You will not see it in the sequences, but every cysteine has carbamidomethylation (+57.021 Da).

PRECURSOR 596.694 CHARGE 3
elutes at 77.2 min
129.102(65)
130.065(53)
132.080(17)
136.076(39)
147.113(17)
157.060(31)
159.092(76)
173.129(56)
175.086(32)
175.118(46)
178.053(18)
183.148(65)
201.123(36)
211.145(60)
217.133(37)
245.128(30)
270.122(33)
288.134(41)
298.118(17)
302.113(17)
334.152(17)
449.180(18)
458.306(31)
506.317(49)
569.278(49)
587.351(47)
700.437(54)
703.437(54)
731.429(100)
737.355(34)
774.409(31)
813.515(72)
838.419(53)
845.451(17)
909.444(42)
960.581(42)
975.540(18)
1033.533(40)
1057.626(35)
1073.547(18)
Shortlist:
  RHLVPGAPFLLQ[Deamidated]ALVR: almost certain, 99%
Modifications: deamidation on Q12; Chemical formula: C84H138N24O19; Calculated mass: 1787.0570 Da; Explained intensity: 34%; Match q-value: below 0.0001; Stretches of unproven order: R1-V4, P5-A7, A13-V15
Peak assignments:
- 175.118: y1
- 458.306: y4
- 587.351: y5
- 700.437: y6
- 813.515: y7
- 960.581: y8
- 1057.626: y9
- 506.317: b4
- 731.429: b7
- 975.540: b9
- 703.437: a7

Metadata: The sample under study is from Homo sapiens. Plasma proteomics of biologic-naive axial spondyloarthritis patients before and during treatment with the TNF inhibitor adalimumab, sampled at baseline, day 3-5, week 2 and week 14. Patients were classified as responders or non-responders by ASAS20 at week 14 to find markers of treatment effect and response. Sample conditions: material: depleted plasma; treatment: adalimumab; clinical group: axial spondyloarthritis, responder. Digestion of the proteins employed trypsin. Spectrometer: Q Exactive HF.